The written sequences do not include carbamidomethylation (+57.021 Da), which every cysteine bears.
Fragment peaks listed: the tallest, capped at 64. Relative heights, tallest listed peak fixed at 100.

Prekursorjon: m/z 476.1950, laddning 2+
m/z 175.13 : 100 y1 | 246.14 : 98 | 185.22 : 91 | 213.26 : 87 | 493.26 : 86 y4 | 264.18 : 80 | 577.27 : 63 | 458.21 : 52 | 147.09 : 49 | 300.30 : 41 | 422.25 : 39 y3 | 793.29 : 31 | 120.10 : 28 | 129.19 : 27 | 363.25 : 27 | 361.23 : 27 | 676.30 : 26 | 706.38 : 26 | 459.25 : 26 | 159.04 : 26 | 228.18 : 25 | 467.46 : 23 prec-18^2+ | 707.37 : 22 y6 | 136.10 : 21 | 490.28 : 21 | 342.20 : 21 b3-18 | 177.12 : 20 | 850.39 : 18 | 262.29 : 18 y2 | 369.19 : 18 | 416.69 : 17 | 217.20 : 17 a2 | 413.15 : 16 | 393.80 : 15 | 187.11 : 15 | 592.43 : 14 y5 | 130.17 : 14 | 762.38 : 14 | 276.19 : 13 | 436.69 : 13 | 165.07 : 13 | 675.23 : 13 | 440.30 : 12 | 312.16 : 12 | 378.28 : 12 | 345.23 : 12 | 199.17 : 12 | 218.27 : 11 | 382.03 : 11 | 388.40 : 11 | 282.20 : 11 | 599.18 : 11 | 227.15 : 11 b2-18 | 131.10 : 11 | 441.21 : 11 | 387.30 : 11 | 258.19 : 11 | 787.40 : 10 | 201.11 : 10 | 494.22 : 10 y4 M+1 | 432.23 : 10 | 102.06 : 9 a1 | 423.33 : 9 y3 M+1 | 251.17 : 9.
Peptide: EDDVACSR
Posterior probability: 99%
Modified residues: only the fixed ones
Elemental formula: C35H58N12O17S
Error: -1.0 ppm
Explained intensity: 23%
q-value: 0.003
Species: Homo sapiens
Stretches of unproven order: E1-D2

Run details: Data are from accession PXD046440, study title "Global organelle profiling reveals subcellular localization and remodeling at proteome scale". The study's record names Homo sapiens and Human coronavirus OC43. The protein sample was treated with trypsin for digestion. Instrument: Orbitrap Fusion Lumos, HCD. MS2 resolution: low (0.5 m/z tolerance).